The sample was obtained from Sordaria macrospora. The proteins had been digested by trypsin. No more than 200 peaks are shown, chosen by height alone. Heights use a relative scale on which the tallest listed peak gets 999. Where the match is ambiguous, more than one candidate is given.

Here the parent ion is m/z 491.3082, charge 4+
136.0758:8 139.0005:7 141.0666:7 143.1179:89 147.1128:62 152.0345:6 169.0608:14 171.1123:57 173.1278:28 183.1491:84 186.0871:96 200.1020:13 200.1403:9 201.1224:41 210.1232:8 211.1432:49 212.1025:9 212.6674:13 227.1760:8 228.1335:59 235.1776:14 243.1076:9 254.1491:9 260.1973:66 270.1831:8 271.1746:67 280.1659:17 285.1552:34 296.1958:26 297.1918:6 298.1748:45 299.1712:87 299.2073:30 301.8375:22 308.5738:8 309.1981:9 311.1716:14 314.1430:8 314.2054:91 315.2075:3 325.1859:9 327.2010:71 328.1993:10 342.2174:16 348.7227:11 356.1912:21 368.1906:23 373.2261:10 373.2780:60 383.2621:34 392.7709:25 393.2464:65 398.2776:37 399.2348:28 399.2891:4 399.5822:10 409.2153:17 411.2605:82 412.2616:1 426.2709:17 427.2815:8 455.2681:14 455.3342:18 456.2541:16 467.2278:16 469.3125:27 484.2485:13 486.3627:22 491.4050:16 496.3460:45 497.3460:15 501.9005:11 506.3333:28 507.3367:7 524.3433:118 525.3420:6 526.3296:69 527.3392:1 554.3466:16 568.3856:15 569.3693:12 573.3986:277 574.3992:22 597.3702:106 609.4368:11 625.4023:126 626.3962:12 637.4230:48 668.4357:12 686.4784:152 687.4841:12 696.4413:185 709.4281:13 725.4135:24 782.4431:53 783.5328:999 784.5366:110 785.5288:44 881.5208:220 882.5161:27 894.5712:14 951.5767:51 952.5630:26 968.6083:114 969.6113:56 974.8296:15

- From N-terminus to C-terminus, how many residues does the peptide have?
  21 residues in total.

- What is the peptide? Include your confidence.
  VKAVVAGAAGGIGQPLSLLLK (firm)

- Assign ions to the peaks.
  147.1128  y1 +K
260.1973  y2 +L
373.2780  y3 +L
486.3627  y4 +L
573.3986  y5 +S
686.4784  y6 +L
783.5328  y7 +P
968.6083  y9 +GQ
299.2073  b3 +VKA
398.2776  b4 +V
568.3856  b6 +VA
625.4023  b7 +G
696.4413  b8 +A
348.7227  b8^2
881.5208  b11 +AGG
383.2621  y7-18^2
894.5712  y8-17
951.5767  y9-17
211.1432  b2-17
143.1179  AV-28 internal
171.1123  AV internal
173.1278  LS-28 internal
186.0871  GQ internal
200.1020  AGA internal
200.1403  KA internal
201.1224  LS internal
227.1760  LL internal
228.1335  VAG internal
270.1831  AVV internal
280.1659  PLS-18 internal
285.1552  GGIG internal
296.1958  LSL-18 internal
298.1748  PLS internal
299.1712  IGQ internal
314.2054  LSL internal
327.2010  VVAG internal
356.1912  GIGQ internal
411.2605  PLSL internal
524.3433  PLSLL internal
637.4230  PLSLLL internal
315.2075  LSL internal 13C
412.2616  PLSL internal 13C
525.3420  PLSLL internal 13C
574.3992  y5 13C
687.4841  y6 13C
784.5366  y7 13C
882.5161  b11 13C
969.6113  y9 13C